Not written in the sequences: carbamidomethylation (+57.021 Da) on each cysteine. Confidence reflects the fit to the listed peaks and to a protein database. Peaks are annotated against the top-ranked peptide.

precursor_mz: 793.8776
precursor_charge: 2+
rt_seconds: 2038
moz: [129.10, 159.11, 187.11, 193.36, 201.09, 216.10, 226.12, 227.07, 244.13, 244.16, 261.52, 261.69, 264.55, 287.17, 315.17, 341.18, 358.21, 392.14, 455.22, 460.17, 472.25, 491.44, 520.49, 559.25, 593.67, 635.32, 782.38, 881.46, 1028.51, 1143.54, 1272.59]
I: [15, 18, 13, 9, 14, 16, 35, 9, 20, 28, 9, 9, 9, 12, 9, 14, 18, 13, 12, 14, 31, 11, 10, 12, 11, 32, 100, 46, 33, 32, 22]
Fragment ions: y2 +PK = 244.16; y3 +N = 358.21; y4 +N = 472.25; y5 +Y = 635.32; y6 +F = 782.38; y7 +V = 881.46; y8 +F = 1028.51; y9 +D = 1143.54; y10 +E = 1272.59; b2 +VS = 187.11; b3 +G = 244.13; b4 +A = 315.17; y1-H2O = 129.10; y3-NH3 = 341.18; y4-NH3 = 455.22; b3-H2O = 226.12; a2 = 159.11; a4 = 287.17; internal AE = 201.09; internal SGA = 216.10; internal EDF = 392.14
Interpretation: VSGAEDFVFYNNPK
Confidence in the match: 0.99
Could also be: none in contention
PTMs: none
Chemical formula: C73H103N17O23
Theoretical neutral mass: 1585.7413 Da
Mass error: -0.4 ppm
Matched intensity: 84%
Bond coverage: 11 of 13
Precursor neutral mass: 1585.741 Da
Order not shown by the fragments: V1-S2, P13-K14

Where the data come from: The peptides come from proteins digested with trypsin. Fragment spectra were generated by HCD and measured on Q Exactive HF.